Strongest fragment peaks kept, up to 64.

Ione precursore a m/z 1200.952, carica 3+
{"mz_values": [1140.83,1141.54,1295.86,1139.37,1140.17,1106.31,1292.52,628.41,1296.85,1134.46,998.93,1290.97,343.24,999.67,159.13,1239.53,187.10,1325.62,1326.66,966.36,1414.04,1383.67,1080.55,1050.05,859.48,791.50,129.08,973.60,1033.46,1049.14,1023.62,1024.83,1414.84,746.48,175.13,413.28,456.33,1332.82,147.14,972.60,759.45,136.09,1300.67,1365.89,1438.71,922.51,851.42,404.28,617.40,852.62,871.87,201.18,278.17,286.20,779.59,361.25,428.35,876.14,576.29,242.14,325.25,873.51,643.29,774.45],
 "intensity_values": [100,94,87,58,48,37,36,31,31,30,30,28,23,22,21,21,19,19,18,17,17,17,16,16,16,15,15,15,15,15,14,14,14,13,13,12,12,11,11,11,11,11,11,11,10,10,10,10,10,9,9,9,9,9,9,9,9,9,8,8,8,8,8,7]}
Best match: SVVGIECSPAESPERELFLKEQEAIIENVGSLK (fairly high)
PTMs: none
Intensity explained: 34%
Precursor neutral mass: 3599.834 Da
Order not fixed by the main ion series: S1-V2, E6-S8, P9-L19, K20-E21, Q22-A24, N28-V29, G30-L32
Peak annotations: y(1)-H2O = 129.08, y(1) = 147.14, a(2) = 159.13, b(2) = 187.10, y(2)-H2O = 242.14, b(3) = 286.20, b(4)-H2O = 325.25, b(4) = 343.24, y(4) = 404.28, b(5) = 456.33, y(6) = 617.40, y(7) = 746.48, y(14)++ = 779.59, y(8) = 859.48, y(17)++ or b(18)++ = 966.36, y(9) = 972.60, y(30)+++ = 1106.31, y(31)+++ = 1139.37, b(12)-H2O = 1141.54, y(12) = 1300.67, y(25)++ = 1414.04

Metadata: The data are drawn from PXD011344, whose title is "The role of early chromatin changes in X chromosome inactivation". Sample: Mus musculus. Sample details: strain: TX1072 female embryonic stem cell line or derived clone; material: embryonic stem cell nuclear extract; extract: anti-FLAG immunoprecipitation, on-bead digest. Digest: trypsin. Instrument: Orbitrap Fusion (fragmentation by HCD). MS2 resolution: low (0.5 m/z tolerance).